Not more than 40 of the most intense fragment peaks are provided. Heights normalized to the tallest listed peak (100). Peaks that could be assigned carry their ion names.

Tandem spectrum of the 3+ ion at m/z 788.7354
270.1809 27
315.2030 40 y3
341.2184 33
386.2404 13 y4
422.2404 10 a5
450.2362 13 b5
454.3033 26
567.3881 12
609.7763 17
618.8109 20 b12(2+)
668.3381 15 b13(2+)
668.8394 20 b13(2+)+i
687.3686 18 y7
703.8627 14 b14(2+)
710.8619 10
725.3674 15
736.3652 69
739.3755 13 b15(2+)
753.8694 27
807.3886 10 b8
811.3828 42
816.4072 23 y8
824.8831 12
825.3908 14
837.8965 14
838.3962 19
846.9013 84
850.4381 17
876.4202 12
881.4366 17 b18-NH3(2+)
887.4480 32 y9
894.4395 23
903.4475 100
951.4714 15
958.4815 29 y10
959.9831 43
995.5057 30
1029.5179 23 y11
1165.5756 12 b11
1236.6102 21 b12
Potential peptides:
1. [Gln->pyro-Glu]-QAAPVEEVKTEAVAAAETEAAPAK: strong, 90%
Molecular formula: C102H166N26O38 | Theoretical neutral mass: 2363.1856 Da | Share of listed intensity explained: 34% | Bonds covered: 11 of 23 | Observed mass: 2363.184 Da | Stretches of unproven order: Q1-V5, E6-V8, K9-E11, T18-A20, P22-K24

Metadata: Conditions of this sample: material: cell lysate; treatment: vehicle (DMSO); time: 4 h. Proteins were subjected to digestion with trypsin. The mass spectrometer used for acquisition was Orbitrap Fusion.